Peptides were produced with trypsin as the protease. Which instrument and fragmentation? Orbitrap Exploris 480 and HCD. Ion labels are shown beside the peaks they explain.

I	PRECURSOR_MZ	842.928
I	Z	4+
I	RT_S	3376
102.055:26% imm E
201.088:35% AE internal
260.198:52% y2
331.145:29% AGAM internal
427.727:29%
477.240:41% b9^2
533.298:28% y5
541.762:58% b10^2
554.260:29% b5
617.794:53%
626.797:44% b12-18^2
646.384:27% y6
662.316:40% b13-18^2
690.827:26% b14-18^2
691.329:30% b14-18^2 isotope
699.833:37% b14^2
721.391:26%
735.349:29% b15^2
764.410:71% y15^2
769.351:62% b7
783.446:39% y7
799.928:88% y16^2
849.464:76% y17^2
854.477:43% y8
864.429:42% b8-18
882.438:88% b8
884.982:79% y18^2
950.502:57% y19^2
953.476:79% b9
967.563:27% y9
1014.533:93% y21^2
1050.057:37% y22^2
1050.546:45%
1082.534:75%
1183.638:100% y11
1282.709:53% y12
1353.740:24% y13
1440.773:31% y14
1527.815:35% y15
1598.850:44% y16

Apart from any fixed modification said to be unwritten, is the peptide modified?
No, nothing to report.

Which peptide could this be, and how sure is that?
STDHINTIAESTAGAMAVASSAVTDLAHLASDLK (prob. 99%)

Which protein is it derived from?
Chemotaxis protein (C3Y92_16490, A0A4P6HNC6, Solidesulfovibrio carbinolicus), residues 469 to 502.

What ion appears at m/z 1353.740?
Peak at m/z 1353.740, assigned y13: the last 13 residues (AVTDLAHLASDLK), charge 1+.

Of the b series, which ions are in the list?
b5, b7, b8, b9, b10, b14 and b15.

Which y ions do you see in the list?
y2, y5, y6, y7, y8, y9, y11, y12, y13, y14, y15, y16, y17, y18, y19, y21 and y22.